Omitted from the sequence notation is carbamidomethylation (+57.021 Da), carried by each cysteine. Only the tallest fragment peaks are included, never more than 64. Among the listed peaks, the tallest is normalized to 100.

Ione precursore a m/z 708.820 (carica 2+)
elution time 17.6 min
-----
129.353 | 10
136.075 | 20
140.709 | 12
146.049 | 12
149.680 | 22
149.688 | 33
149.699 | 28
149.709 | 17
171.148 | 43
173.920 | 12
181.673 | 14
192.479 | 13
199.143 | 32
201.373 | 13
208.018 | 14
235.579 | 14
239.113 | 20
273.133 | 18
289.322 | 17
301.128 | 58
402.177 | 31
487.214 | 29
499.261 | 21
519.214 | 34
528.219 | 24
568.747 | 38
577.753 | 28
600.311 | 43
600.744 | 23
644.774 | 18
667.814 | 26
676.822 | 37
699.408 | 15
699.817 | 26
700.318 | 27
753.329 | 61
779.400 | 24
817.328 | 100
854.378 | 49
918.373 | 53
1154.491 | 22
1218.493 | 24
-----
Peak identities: 817.33: y6 | 918.37: y7 +T | 528.22: y8++ +H | 1218.49: y9 +Y | 199.14: b2 +VV | 499.26: b4 +YH | 600.31: b5 +T | 753.33: y6-CH4SO | 854.38: y7-CH4SO | 519.21: y8-H2O++ | 1154.49: y9-CH4SO | 600.74: y9-H2O++ | 171.15: a2 | 676.82: p-CH4SO++ | 699.82: p-H2O++ | 402.18: int YHT | 136.08: imm Y | 700.32: p-H2O++ 13C
Rank 1: VVYHTPCHM[Oxidation]EK 90%
Modified residues: oxidation on M9
Elemental formula: C61H93N17O18S2
Calculated mass: 1415.6326 Da
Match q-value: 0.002
Neutral mass: 1415.625 Da
Order taken from the database: P6-K11

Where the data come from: Protein cleavage by trypsin. Fragmentation was carried out by HCD, with Orbitrap Fusion Lumos as the instrument.